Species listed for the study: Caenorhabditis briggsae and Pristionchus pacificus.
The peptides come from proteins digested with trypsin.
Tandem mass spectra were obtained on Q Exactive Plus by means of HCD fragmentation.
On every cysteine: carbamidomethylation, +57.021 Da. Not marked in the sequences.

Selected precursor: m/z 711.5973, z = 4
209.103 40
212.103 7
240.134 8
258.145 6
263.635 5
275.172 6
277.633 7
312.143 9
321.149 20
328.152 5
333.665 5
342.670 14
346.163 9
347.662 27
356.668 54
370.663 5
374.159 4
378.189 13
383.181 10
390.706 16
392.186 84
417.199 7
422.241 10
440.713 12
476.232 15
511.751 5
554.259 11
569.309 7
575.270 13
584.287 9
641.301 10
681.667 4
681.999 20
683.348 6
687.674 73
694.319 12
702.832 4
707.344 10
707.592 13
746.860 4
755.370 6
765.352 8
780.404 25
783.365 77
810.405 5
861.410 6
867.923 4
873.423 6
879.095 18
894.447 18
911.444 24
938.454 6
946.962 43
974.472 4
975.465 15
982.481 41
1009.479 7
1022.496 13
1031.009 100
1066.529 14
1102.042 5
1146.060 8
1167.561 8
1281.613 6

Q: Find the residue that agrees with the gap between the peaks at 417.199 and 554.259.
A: The spacing of 137.060 matches histidine (H), whose residue mass is 137.059.

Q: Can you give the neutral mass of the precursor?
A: (m/z − 1.00728) × 4 = 2842.360 Da.

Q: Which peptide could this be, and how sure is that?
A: AHHAHSAAPAASTRPEELDNPNFFQK (confident)

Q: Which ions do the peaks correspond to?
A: 209.103 [b2] | 212.103 [NP internal] | 240.134 [AAP internal] | 258.145 [y2-17] | 275.172 [y2] | 277.633 [b5^2+] | 312.143 [b6-18^2+] | 321.149 [b6^2+] | 328.152 [b3-18] | 333.665 [y5-17^2+] | 346.163 [b3] | 347.662 [b7-18^2+] | 356.668 [b7^2+] | 383.181 [b8-18^2+] | 390.706 [y6^2+] | 392.186 [b8^2+] | 417.199 [b4] | 422.241 [y3] | 440.713 [b9^2+] | 476.232 [b10^2+] | 511.751 [b11^2+] | 554.259 [b5] | 569.309 [y4] | 683.348 [y5] | 687.674 [y18^3+] | 694.319 [b7-18] | 707.344 [prec-17^4+] | 707.592 [prec-17^4+ iso1] | 755.370 [a8] | 765.352 [b8-18] | 780.404 [y6] | 783.365 [b8] | 861.410 [b17^2+] | 867.923 [y14^2+] | 879.095 [y24^3+] | 894.447 [y7] | 911.444 [y15^2+] | 938.454 [y16-17^2+] | 946.962 [y16^2+] | 975.465 [b19^2+] | 982.481 [y17^2+] | 1009.479 [y8] | 1022.496 [b11] | 1031.009 [y18^2+] | 1066.529 [y19^2+] | 1102.042 [y20^2+]

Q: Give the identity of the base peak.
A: You are looking at y18^2+ at m/z 1031.009, which corresponds to the last 18 residues (PAASTRPEELDNPNFFQK), charge 2+.

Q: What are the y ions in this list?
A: y2, y3, y4, y5, y6, y7, y8, y14, y15, y16, y17, y18, y19, y20 and y24.

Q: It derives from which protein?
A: ATP synthase subunit b (WBGene00089743, A0A454Y653, Pristionchus pacificus), residues 24 to 49.

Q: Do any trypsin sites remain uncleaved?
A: None present.